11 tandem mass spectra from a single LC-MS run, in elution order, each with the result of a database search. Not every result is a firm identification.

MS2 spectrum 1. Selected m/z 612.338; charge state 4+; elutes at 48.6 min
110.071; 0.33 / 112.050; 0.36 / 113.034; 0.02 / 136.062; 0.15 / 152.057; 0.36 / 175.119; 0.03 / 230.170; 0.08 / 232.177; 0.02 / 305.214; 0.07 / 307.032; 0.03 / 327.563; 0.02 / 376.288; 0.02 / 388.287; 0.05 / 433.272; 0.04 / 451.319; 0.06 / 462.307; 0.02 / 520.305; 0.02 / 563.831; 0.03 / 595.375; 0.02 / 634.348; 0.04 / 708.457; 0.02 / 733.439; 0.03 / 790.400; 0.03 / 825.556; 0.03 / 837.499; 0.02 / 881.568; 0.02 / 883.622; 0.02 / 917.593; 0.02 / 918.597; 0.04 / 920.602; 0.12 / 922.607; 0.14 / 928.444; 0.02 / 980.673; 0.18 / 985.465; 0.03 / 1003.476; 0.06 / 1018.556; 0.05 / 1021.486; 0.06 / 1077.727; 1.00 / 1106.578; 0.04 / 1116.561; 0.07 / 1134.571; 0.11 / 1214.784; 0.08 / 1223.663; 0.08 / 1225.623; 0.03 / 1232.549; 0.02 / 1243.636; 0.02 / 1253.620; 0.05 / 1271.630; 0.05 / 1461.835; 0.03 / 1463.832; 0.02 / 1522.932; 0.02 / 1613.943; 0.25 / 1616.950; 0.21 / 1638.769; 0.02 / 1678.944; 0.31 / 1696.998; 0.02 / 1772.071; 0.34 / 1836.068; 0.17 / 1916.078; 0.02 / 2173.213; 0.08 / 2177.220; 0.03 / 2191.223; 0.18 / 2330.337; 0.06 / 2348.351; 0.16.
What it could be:
* [TMTpro]-QSNS[Phospho]SSSGLHPPK[TMTpro]K[TMTpro] [0.30]
* [TMTpro]-QSNSS[Phospho]SSGLHPPK[TMTpro]K[TMTpro] [0.25]
* [TMTpro]-QSNSSSS[Phospho]GLHPPK[TMTpro]K[TMTpro] [0.25]
* [TMTpro]-QSNSSS[Phospho]SGLHPPK[TMTpro]K[TMTpro] [0.15]
The site of the modification is ambiguous.
Observed mass: 2445.323 Da
Marked peaks (top candidate):
| m/z | ion |
|---|---|
| 110.071 | immonium H |
| 305.214 | whole tag |
| 327.563 | y3 3+ |
| 433.272 | b1 |
| 451.319 | y1 |
| 520.305 | b2 |
| 634.348 | b3 |
| 790.400 | b5-H3PO4 |
| 883.622 | y2 |
| 980.673 | y3 |
| 1021.486 | b8-H3PO4 |
| 1077.727 | y4 |
| 1134.571 | b9-H3PO4 |
| 1214.784 | y5 |
| 1223.663 | precursor 2+ |
| 1232.549 | b9 |
| 1271.630 | b10-H3PO4 |
| 1916.078 | y13-H3PO4 |

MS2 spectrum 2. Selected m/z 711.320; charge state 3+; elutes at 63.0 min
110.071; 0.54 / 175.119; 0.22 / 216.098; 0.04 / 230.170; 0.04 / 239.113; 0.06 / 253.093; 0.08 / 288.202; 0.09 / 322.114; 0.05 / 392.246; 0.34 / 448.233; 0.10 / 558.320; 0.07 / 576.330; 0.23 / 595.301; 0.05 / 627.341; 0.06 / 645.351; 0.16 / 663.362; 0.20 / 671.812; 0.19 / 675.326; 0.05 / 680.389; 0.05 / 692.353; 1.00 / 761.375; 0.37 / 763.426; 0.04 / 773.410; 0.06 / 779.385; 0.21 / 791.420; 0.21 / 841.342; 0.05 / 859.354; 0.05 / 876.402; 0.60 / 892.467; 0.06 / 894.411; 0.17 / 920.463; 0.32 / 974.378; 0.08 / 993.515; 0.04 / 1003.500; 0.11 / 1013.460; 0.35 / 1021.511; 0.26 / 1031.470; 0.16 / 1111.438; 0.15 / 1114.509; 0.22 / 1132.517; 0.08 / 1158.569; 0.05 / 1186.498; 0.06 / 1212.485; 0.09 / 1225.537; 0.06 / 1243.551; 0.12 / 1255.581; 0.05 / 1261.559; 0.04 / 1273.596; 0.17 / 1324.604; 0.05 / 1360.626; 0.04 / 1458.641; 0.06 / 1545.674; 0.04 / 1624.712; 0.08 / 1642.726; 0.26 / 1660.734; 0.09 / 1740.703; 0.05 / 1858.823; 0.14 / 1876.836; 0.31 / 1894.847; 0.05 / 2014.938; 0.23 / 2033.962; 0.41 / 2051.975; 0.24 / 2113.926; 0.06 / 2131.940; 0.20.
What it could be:
* [TMTpro]-SPSSQETHDS[Phospho]PFC[Carbamidomethyl]LR [0.99]
Intensity explained: 74%
Bonds covered: 13 of 14
Observed mass: 2130.938 Da
Residues the ladder does not order: P2-S3
Marked peaks:
| m/z | ion |
|---|---|
| 110.071 | immonium H |
| 175.119 | y1 |
| 216.098 | SQ internal |
| 239.113 | TH internal |
| 253.093 | HD internal |
| 288.202 | y2 |
| 392.246 | b1 |
| 448.233 | y3 |
| 558.320 | b3-H2O |
| 576.330 | b3 |
| 595.301 | y4 |
| 645.351 | b4-H2O |
| 663.362 | b4 |
| 671.812 | b10-H3PO4 2+ |
| 675.326 | y5-NH3 |
| 692.353 | y5 |
| 761.375 | y6-H3PO4 |
| 763.426 | a5 |
| 773.410 | b5-H2O |
| 791.420 | b5 |
| 841.342 | y6-H2O |
| 859.354 | y6 |
| 876.402 | y7-H3PO4 |
| 892.467 | a6 |
| 920.463 | b6 |
| 974.378 | y7 |
| 993.515 | a7 |
| 1003.500 | b7-H2O |
| 1013.460 | y8-H3PO4 |
| 1021.511 | b7 |
| 1111.438 | y8 |
| 1114.509 | y9-H3PO4 |
| 1158.569 | b8 |
| 1212.485 | y9 |
| 1243.551 | y10-H3PO4 |
| 1255.581 | b9-H2O |
| 1273.596 | b9 |
| 1458.641 | y12-H3PO4 |
| 1545.674 | y13-H3PO4 |
| 1642.726 | y14-H3PO4 |
| 1740.703 | y14 |
| 2131.940 | precursor |

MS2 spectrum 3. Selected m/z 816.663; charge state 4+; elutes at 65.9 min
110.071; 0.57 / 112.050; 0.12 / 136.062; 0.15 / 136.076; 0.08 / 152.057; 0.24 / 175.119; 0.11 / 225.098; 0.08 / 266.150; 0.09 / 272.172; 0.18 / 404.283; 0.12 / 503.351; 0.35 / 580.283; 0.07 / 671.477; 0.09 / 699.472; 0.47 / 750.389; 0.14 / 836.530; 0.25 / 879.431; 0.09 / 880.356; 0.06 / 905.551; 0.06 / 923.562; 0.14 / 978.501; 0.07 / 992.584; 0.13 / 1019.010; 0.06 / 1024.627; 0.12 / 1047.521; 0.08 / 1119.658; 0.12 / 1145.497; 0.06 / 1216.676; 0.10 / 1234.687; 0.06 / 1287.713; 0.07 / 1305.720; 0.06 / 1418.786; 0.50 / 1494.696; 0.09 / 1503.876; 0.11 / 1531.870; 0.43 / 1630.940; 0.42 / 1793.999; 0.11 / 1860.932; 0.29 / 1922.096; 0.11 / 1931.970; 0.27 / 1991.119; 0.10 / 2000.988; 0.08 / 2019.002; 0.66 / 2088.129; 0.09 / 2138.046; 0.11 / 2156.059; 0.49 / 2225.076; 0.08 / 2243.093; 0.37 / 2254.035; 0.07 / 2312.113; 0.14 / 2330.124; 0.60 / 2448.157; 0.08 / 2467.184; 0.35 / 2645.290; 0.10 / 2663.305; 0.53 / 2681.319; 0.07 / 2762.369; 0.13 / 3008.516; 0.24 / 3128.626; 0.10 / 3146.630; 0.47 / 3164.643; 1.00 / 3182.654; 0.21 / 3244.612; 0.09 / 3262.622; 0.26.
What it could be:
* [TMTpro]-VVPVHSSHSAPIRPSYS[Phospho]AQEGLGGYQR [0.65]
* [TMTpro]-VVPVHSSHSAPIRPS[Phospho]YSAQEGLGGYQR [0.35]
The site of the modification is ambiguous.
Observed mass: 3262.623 Da
Marked peaks (top candidate):
| m/z | ion |
|---|---|
| 110.071 | immonium H |
| 136.076 | immonium Y |
| 175.119 | y1 |
| 225.098 | HS internal |
| 404.283 | b1 |
| 503.351 | b2 |
| 580.283 | y5 |
| 671.477 | a4 |
| 699.472 | b4 |
| 750.389 | y7 |
| 836.530 | b5 |
| 879.431 | y8 |
| 905.551 | b6-H2O |
| 923.562 | b6 |
| 992.584 | b7-H2O |
| 1216.676 | b9-H2O |
| 1234.687 | b9 |
| 1287.713 | b10-H2O |
| 1305.720 | b10 |
| 1494.696 | y14-H3PO4 |
| 1860.932 | y17-H3PO4 |
| 1931.970 | y18-H3PO4 |
| 2019.002 | y19-H3PO4 |
| 2088.129 | b17-H3PO4 |
| 2156.059 | y20-H3PO4 |
| 2243.093 | y21-H3PO4 |
| 2254.035 | y20 |
| 2330.124 | y22-H3PO4 |
| 2467.184 | y23-H3PO4 |
| 2663.305 | y25-H3PO4 |
| 2762.369 | y26-H3PO4 |

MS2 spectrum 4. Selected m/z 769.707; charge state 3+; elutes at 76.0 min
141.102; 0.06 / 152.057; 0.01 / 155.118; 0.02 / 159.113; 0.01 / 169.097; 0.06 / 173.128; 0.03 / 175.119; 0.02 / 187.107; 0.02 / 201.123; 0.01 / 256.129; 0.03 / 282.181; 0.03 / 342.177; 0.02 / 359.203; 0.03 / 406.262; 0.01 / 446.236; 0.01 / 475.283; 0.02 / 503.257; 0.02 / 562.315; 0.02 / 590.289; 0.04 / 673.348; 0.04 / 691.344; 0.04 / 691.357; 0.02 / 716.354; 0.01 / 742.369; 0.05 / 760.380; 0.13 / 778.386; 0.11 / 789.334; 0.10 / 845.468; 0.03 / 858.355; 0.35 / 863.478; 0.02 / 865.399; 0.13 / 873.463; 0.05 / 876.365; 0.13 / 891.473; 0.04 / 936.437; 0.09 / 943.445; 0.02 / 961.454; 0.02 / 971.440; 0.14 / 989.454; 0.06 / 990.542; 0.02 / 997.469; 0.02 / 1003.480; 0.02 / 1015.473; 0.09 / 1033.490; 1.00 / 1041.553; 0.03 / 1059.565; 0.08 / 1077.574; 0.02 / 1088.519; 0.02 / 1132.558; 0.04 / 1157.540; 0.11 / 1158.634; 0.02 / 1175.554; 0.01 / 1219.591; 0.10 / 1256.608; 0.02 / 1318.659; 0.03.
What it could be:
* [TMTpro]-TS[Phospho]SESIVSVPASSTSGSPSR [0.75]
* [TMTpro]-TSS[Phospho]ESIVSVPASSTSGSPSR [0.25]
The site of the modification is ambiguous.
Observed mass: 2306.099 Da
Marked peaks (top candidate):
| m/z | ion |
|---|---|
| 141.102 | PA-CO internal |
| 159.113 | VS-CO internal |
| 169.097 | PA internal |
| 173.128 | SI-CO internal |
| 175.119 | y1 |
| 187.107 | VS internal |
| 201.123 | SI internal |
| 256.129 | PAS internal |
| 342.177 | y3-NH3 |
| 359.203 | y3 |
| 406.262 | b1 |
| 446.236 | y4 |
| 475.283 | b2-H3PO4 |
| 503.257 | y5 |
| 562.315 | b3-H3PO4 |
| 590.289 | y6 |
| 691.357 | b4-H3PO4 |
| 778.386 | b5-H3PO4 |
| 789.334 | b4 |
| 858.355 | b5-H2O |
| 865.399 | y9 |
| 876.365 | b5 |
| 891.473 | b6-H3PO4 |
| 936.437 | y10 |
| 961.454 | a6 |
| 971.440 | b6-H2O |
| 989.454 | b6 |
| 990.542 | b7-H3PO4 |
| 1015.473 | y11-H2O |
| 1033.490 | y11 |
| 1077.574 | b8-H3PO4 |
| 1088.519 | b7 |
| 1132.558 | y12 |
| 1157.540 | b8-H2O |
| 1175.554 | b8 |
| 1219.591 | y13 |
| 1256.608 | b9-H2O |
| 1318.659 | y14 |

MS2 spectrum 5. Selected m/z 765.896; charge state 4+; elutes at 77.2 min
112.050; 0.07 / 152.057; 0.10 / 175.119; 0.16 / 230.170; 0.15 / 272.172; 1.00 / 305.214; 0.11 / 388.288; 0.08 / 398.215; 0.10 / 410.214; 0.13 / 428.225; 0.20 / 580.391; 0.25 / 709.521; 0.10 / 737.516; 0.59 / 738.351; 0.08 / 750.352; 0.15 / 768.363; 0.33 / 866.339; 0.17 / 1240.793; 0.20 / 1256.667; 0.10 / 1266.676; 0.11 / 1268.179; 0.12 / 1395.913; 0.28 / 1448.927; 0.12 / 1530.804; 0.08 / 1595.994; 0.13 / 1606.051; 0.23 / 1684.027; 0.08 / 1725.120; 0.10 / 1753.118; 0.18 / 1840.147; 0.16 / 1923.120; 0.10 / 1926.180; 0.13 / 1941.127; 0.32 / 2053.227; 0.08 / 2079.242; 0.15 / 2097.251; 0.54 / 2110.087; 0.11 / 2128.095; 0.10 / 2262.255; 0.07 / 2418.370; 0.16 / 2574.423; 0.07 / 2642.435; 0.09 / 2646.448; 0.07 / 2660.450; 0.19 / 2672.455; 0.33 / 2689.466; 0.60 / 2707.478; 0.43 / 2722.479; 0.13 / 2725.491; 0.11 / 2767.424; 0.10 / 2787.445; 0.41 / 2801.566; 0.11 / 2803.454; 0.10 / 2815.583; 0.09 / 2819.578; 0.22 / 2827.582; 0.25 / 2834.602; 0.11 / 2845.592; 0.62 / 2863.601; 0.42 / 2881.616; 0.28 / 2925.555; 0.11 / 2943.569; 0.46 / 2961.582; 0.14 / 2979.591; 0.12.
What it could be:
* [TMTpro]-K[TMTpro]PEK[TMTpro]PLFSSTS[Phospho]PQDSS[Phospho]PR [0.60]
* [TMTpro]-K[TMTpro]PEK[TMTpro]PLFSSTS[Phospho]PQDS[Phospho]SPR [0.15]
* [TMTpro]-K[TMTpro]PEK[TMTpro]PLFSS[Phospho]TSPQDSS[Phospho]PR [0.10]
* [TMTpro]-K[TMTpro]PEK[TMTpro]PLFSST[Phospho]SPQDSS[Phospho]PR [0.05]
The site of the modification is ambiguous.
Observed mass: 3059.555 Da
Marked peaks (top candidate):
| m/z | ion |
|---|---|
| 175.119 | y1 |
| 272.172 | y2 |
| 305.214 | whole tag |
| 428.225 | y4-H3PO4 |
| 709.521 | a1 |
| 737.516 | b1 |
| 768.363 | y7-H3PO4 |
| 866.339 | y7 |
| 1268.179 | b14 2+ |
| 1395.913 | b4 |
| 1606.051 | b6 |
| 1725.120 | a7 |
| 1753.118 | b7 |
| 1840.147 | b8 |
| 2097.251 | b11-H3PO4 |

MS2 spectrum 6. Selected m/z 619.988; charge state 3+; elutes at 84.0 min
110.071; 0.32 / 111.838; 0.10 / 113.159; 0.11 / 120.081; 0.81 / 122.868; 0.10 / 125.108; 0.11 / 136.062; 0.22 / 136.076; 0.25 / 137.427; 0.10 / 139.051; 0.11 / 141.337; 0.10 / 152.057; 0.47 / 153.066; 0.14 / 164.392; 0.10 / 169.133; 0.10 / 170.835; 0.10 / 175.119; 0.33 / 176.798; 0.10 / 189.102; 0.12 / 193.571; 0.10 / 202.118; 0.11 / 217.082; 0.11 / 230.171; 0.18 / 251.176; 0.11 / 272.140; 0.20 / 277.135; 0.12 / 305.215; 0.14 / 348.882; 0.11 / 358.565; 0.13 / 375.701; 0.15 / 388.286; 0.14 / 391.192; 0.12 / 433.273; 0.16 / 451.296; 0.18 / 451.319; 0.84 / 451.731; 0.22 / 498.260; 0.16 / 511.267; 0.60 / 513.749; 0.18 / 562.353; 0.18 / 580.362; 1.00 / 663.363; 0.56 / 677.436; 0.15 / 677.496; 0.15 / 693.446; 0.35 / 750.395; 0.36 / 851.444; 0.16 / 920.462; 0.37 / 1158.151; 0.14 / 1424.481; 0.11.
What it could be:
* [TMTpro]-QTESTS[Phospho]FLEK[TMTpro] [0.95]
Intensity explained: 44%
Bonds covered: 7 of 9
Observed mass: 1856.942 Da
Residues the ladder does not order: T2-E3, S6-F7
Marked peaks:
| m/z | ion |
|---|---|
| 120.081 | immonium F |
| 217.082 | ES internal |
| 305.215 | whole tag |
| 433.273 | b1 |
| 451.319 | y1 |
| 562.353 | y2-H2O |
| 580.362 | y2 |
| 663.363 | b3 |
| 693.446 | y3 |
| 750.395 | b4 |
| 851.444 | b5 |
| 920.462 | b6-H3PO4 |

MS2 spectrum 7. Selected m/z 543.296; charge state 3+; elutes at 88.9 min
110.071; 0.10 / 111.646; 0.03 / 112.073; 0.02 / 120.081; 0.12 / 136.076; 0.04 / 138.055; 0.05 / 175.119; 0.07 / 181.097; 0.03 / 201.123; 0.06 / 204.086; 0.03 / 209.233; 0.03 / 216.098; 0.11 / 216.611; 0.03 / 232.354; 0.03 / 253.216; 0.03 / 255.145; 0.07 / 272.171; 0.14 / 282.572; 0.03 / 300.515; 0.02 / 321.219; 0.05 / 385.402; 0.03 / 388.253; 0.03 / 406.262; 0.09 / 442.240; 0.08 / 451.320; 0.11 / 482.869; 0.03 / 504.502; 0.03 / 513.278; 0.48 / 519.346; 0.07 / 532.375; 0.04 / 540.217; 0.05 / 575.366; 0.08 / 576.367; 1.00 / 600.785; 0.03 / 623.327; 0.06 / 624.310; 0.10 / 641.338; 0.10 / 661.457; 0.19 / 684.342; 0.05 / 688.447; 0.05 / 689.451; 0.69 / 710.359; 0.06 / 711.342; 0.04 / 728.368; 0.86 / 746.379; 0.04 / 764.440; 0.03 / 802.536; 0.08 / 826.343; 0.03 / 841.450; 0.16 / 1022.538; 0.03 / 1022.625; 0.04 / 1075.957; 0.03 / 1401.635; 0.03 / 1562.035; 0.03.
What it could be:
* [TMTpro]-TLGIISQAST[Phospho]PR [0.65]
* [TMTpro]-TLGIISQAS[Phospho]TPR [0.35]
The site of the modification is ambiguous.
Observed mass: 1626.866 Da
Marked peaks (top candidate):
| m/z | ion |
|---|---|
| 175.119 | y1 |
| 201.123 | IS internal |
| 216.098 | SQ internal |
| 255.145 | y2-NH3 |
| 272.171 | y2 |
| 406.262 | b1 |
| 442.240 | y4-H3PO4 |
| 513.278 | y5-H3PO4 |
| 519.346 | b2 |
| 540.217 | y4 |
| 576.367 | b3 |
| 641.338 | y6-H3PO4 |
| 661.457 | a4 |
| 689.451 | b4 |
| 728.368 | y7-H3PO4 |
| 802.536 | b5 |
| 826.343 | y7 |
| 841.450 | y8-H3PO4 |

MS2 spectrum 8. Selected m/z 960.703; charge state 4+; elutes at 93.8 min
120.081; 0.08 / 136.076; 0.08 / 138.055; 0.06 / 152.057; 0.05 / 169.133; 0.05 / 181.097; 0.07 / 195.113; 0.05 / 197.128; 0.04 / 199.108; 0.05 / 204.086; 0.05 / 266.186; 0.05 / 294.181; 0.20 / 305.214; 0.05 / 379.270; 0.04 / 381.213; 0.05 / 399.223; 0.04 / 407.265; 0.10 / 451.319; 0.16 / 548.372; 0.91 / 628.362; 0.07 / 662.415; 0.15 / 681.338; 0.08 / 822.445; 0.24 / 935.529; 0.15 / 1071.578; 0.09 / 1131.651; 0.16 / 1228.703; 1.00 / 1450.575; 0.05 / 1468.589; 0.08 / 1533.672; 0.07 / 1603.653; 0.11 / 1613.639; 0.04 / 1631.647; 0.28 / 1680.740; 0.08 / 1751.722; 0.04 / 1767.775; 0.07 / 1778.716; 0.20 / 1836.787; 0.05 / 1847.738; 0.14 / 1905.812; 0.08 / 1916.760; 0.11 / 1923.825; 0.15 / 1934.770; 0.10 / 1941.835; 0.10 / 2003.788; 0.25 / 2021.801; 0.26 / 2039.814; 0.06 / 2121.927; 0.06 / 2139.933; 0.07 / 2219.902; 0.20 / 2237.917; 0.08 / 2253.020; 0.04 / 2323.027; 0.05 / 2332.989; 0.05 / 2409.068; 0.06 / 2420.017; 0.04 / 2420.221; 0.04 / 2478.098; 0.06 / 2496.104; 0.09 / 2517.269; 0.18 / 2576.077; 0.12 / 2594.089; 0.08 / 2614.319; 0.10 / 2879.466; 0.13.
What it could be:
* [TMTpro]-RSSMSSC[Carbamidomethyl]GS[Phospho]SGYFSSSPTLSSSPPVLC[Carbamidomethyl]NPK[TMTpro] [0.35]
* [TMTpro]-RSSMSS[Phospho]C[Carbamidomethyl]GSSGYFSSSPTLSSSPPVLC[Carbamidomethyl]NPK[TMTpro] [0.20]
* [TMTpro]-RSSMS[Phospho]SC[Carbamidomethyl]GSSGYFSSSPTLSSSPPVLC[Carbamidomethyl]NPK[TMTpro] [0.15]
* [TMTpro]-RSSMSSC[Carbamidomethyl]GSS[Phospho]GYFSSSPTLSSSPPVLC[Carbamidomethyl]NPK[TMTpro] [0.15]
* another sequence or form [0.15]
The site of the modification is ambiguous.
Observed mass: 3838.783 Da
Marked peaks (top candidate):
| m/z | ion |
|---|---|
| 120.081 | immonium F |
| 136.076 | immonium Y |
| 169.133 | PV-CO internal |
| 181.097 | PT-H2O internal |
| 195.113 | PP internal |
| 197.128 | PV internal |
| 199.108 | PT internal |
| 294.181 | PPV internal |
| 305.214 | whole tag |
| 381.213 | SPPV internal |
| 399.223 | SPTL internal |
| 407.265 | PPVL internal |
| 451.319 | y1 |
| 548.372 | y2 |
| 662.415 | y3 |
| 681.338 | PPVLC[Carbamidomethyl]N internal |
| 822.445 | y4 |
| 935.529 | y5 |
| 1131.651 | y7 |
| 1228.703 | y8 |
| 1450.575 | b11-H2O |
| 1468.589 | b11 |
| 1533.672 | b12-H3PO4 |
| 1603.653 | a12 |
| 1613.639 | b12-H2O |
| 1631.647 | b12 |
| 1680.740 | b13-H3PO4 |
| 1767.775 | b14-H3PO4 |
| 1778.716 | b13 |
| 1847.738 | b14-H2O |
| 1934.770 | b15-H2O |
| 1941.835 | b16-H3PO4 |
| 2021.801 | b16-H2O |
| 2039.814 | b16 |
| 2139.933 | b18-H3PO4 |
| 2219.902 | b18-H2O |
| 2237.917 | b18 |
| 2253.020 | b19-H3PO4 |
| 2332.989 | b19-H2O |
| 2420.017 | b20-H2O |
| 2594.089 | b22-H2O |

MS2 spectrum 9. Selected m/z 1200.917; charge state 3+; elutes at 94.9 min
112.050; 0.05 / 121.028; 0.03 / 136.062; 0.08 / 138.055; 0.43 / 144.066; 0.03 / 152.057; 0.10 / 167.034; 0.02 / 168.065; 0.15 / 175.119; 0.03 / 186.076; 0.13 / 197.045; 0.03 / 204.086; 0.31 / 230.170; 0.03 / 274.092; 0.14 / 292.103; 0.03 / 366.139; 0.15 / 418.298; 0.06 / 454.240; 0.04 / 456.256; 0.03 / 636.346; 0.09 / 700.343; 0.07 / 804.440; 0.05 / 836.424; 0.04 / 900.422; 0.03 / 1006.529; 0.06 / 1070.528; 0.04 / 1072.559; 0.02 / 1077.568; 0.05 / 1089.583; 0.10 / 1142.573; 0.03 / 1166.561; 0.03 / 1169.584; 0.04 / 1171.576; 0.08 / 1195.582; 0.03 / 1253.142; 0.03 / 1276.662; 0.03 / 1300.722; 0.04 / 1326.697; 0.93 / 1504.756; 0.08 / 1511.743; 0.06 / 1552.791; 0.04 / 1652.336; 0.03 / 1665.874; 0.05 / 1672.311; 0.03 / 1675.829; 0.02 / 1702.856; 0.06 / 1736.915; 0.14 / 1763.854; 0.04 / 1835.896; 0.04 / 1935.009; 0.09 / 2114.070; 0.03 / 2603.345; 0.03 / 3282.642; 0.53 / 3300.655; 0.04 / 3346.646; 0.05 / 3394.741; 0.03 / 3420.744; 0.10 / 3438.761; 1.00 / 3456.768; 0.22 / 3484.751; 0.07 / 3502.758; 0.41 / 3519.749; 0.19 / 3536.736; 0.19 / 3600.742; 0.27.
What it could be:
* [TMTpro]-LGAEEERPGT[Phospho]PELAPTPMQAAAVAEPM[Oxidation]PSPR [0.90]
Intensity explained: 33%
Bonds covered: 9 of 30
Observed mass: 3599.729 Da
Residues the ladder does not order: G2-E5, E6-R7, P8-L13, A14-A21, A22-V23, A24-E25, P26-M27, P28-P30
Marked peaks:
| m/z | ion |
|---|---|
| 175.119 | y1 |
| 418.298 | b1 |
| 456.256 | y4 |
| 636.346 | y6-CH4SO |
| 700.343 | y6 |
| 804.440 | b5 |
| 836.424 | y8-CH4SO |
| 900.422 | y8 |
| 1006.529 | y10-CH4SO |
| 1070.528 | y10 |
| 1072.559 | b7-NH3 |
| 1077.568 | y11-CH4SO |
| 1089.583 | b7 |
| 1195.582 | y12-NH3 |
| 1276.662 | y13-CH4SO |
| 1326.697 | b10-H3PO4 |
| 1504.756 | y15-CH4SO |
| 1552.791 | b12-H3PO4 |
| 1665.874 | b13-H3PO4 |
| 1702.856 | y17-CH4SO |
| 1736.915 | b14-H3PO4 |
| 1763.854 | b13 |
| 1935.009 | b16-H3PO4 |
| 2603.345 | b23-H3PO4 |
| 3600.742 | precursor |

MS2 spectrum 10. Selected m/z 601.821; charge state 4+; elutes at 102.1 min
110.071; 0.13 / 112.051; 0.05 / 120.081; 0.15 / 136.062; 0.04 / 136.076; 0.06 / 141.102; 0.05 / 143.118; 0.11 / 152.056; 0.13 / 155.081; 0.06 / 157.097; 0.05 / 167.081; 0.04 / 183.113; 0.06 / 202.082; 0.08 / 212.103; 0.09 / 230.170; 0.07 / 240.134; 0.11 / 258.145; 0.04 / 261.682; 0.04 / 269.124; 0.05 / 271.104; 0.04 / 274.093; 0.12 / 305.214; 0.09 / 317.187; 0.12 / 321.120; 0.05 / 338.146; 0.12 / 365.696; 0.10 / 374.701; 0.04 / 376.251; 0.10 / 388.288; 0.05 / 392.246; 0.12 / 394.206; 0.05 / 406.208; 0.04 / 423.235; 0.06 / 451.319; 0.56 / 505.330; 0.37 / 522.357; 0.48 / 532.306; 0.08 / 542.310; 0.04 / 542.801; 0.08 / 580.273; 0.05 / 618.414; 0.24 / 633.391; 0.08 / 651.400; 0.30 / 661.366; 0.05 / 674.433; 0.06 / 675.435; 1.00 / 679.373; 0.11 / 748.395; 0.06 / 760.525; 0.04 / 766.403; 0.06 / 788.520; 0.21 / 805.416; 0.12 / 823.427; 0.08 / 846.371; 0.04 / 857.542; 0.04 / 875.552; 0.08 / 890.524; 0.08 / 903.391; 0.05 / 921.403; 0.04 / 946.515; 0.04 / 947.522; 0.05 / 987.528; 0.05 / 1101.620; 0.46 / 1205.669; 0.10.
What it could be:
* [TMTpro]-SLLGLSNSEPNGS[Phospho]IEAK[TMTpro] [0.98]
Intensity explained: 61%
Bonds covered: 10 of 16
Observed mass: 2403.255 Da
Residues the ladder does not order: N7-E9, P10-I14
Marked peaks:
| m/z | ion |
|---|---|
| 202.082 | SN internal |
| 212.103 | PN internal |
| 240.134 | GLS-H2O internal |
| 258.145 | GLS internal |
| 261.682 | y2 2+ |
| 269.124 | PNG internal |
| 305.214 | whole tag |
| 392.246 | b1 |
| 451.319 | y1 |
| 505.330 | b2 |
| 522.357 | y2 |
| 618.414 | b3 |
| 633.391 | y3-H2O |
| 651.400 | y3 |
| 675.435 | b4 |
| 760.525 | a5 |
| 788.520 | b5 |
| 857.542 | b6-H2O |
| 875.552 | b6 |
| 890.524 | y6-H3PO4 |
| 1101.620 | y8-H3PO4 |
| 1205.669 | b9 |

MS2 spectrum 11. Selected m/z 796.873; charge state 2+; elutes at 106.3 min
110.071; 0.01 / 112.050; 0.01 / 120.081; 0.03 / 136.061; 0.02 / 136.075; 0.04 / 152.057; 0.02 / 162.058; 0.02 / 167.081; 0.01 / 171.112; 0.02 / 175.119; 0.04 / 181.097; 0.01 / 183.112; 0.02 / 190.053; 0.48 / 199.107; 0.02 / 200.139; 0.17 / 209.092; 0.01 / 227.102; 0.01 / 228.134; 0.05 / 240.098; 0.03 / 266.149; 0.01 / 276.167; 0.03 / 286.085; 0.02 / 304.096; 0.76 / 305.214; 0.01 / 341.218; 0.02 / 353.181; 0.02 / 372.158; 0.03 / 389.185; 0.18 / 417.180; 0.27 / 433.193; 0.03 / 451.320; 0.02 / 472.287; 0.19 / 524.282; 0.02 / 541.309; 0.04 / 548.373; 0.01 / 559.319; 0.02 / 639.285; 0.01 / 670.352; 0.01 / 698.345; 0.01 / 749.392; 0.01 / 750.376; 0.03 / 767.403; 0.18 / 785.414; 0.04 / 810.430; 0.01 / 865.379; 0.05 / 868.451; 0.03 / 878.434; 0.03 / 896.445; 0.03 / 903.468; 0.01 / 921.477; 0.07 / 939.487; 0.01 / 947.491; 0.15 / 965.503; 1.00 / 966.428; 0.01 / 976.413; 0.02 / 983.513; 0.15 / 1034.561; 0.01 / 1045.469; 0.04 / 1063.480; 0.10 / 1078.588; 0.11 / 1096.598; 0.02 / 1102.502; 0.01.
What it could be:
* [Acetyl]-M[Oxidation]NLLPTPES[Phospho]PVTR [0.99]
Intensity explained: 82%
Bonds covered: 10 of 12
Observed mass: 1591.731 Da
Residues the ladder does not order: P7-E8, P10-V11
Marked peaks:
| m/z | ion |
|---|---|
| 162.058 | a1 |
| 171.112 | PT-CO internal |
| 175.119 | y1 |
| 181.097 | PT-H2O internal |
| 190.053 | b1 |
| 199.107 | PT internal |
| 200.139 | NL-CO internal |
| 209.092 | PE-H2O internal |
| 227.102 | PE internal |
| 228.134 | NL internal |
| 240.098 | b2-CH4SO |
| 276.167 | y2 |
| 286.085 | b2-H2O |
| 304.096 | b2 |
| 341.218 | NLL internal |
| 353.181 | b3-CH4SO |
| 389.185 | a3 |
| 417.180 | b3 |
| 433.193 | y7 2+ |
| 472.287 | y4 |
| 541.309 | y5-H3PO4 |
| 639.285 | y5 |
| 670.352 | y6-H3PO4 |
| 767.403 | y7-H3PO4 |
| 865.379 | y7 |
| 868.451 | y8-H3PO4 |
| 965.503 | y9-H3PO4 |
| 966.428 | y8 |
| 1045.469 | y9-H2O |
| 1063.480 | y9 |
| 1078.588 | y10-H3PO4 |

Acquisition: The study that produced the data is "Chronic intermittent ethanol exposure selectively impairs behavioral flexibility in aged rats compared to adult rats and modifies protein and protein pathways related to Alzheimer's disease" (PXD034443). The sample comes from Rattus norvegicus. The sample: material: hippocampus; time: young adult (8 weeks old at start); extract: phosphopeptide enrichment; tmt mix: ethanol gavage and water gavage rats; fraction: 10. The proteins were cleaved with trypsin. Instrument: Q Exactive HF.